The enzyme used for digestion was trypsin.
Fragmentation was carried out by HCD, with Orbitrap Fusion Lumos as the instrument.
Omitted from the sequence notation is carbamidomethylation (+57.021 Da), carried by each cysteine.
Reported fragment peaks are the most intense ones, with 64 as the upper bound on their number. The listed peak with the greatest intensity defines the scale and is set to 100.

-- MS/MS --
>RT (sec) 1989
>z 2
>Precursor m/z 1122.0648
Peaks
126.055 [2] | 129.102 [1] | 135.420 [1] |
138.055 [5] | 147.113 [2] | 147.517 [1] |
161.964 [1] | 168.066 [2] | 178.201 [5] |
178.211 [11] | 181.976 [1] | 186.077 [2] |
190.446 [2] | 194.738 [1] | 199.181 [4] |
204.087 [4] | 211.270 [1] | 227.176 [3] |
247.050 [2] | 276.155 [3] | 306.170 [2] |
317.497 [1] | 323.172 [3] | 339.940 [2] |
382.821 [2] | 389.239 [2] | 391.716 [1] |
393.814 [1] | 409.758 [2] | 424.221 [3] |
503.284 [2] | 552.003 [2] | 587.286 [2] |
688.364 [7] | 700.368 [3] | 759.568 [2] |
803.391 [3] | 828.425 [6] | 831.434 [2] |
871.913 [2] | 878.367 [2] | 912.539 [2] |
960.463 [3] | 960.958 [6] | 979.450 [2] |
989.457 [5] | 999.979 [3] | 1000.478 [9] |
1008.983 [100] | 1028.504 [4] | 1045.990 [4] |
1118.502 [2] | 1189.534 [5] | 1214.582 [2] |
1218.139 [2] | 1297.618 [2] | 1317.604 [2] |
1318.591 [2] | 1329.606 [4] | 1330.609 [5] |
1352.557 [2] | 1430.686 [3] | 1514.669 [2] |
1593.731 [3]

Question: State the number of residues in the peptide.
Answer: Residue count: 20.

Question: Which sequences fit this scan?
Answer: LIPPQTYLQAEGEDGQNLEK [99%]

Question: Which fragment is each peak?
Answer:
147.113 y1+ +K
276.155 y2+ +E
389.239 y3+ +L
503.284 y4+ +N
688.364 y6+ +GQ
803.391 y7+ +D
989.457 y9+ +GE
1118.502 y10+ +E
1189.534 y11+ +A
1317.604 y12+ +Q
1430.686 y13+ +L
1593.731 y14+ +Y
960.463 y17++ +PQT
1008.983 y18++ +P
227.176 b2+ +LI
129.102 y1-H2O+
999.979 y18-H2O++
1000.478 y18-NH3++
199.181 a2+
323.172 PPQ internal
424.221 PPQT internal
587.286 PPQTY internal
700.368 PPQTYL internal
960.958 y17++ iso1

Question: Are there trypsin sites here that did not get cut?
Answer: The peptide contains none.

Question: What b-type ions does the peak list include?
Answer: b2.

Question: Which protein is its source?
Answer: Cullin-7 (CUL7, Q14999), residues 1543 to 1562.

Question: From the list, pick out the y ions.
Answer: y1, y2, y3, y4, y6, y7, y9, y10, y11, y12, y13, y14, y17 and y18.